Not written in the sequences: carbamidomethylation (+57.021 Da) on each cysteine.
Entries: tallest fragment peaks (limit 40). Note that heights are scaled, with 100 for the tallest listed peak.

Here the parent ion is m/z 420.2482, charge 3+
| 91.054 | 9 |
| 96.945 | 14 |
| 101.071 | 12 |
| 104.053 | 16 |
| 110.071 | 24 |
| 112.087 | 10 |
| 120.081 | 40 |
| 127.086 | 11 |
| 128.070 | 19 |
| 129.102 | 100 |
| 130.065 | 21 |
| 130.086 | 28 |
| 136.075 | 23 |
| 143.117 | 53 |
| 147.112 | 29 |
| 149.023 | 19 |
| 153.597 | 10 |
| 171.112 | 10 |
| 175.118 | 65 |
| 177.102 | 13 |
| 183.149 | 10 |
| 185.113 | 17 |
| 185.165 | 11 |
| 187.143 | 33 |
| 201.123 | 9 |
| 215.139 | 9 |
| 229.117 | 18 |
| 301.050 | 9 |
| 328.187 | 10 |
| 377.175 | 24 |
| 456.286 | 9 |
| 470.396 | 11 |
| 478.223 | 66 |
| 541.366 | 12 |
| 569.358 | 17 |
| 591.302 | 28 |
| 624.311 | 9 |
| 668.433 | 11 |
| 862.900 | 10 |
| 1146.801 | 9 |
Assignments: 175.118 -> y1 +R, 377.175 -> y3 +SD, 478.223 -> y4 +T, 591.302 -> y5 +I, 456.286 -> b4, 569.358 -> b5 +L, 668.433 -> b6 +V, 541.366 -> a5, 328.187 -> internal-VEV, 112.087 -> immonium R-NH3
Candidates: {"KVEVLVITSDR": "very high, 99%"}
Elemental formula: C55H99N15O18 | Calculated mass: 1257.7293 Da | Precursor mass error: -5.1 ppm | Intensity explained: 29% | Bonds covered: 6 of 10 | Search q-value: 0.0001 | Protein match: ATP synthase gamma chain (atpG, A0A0K2G6Y5) | Protein positions: 75-85 | Measured neutral mass: 1257.723 Da | Stretches of unproven order: K1-V4, S9-D10

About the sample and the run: Species sampled: Nitrospira moscoviensis. Experimental condition: run type: fraction series; strain: M-1; genome: NZ_CP011801.1; material: cells; medium: NOB mineral salts medium with nitrite; setting: membrane bioreactor, steady state; extract: soluble protein fraction, high pH reversed-phase fractionated; fraction: high pH fraction 4. Digest: trypsin. MS used: Q Exactive.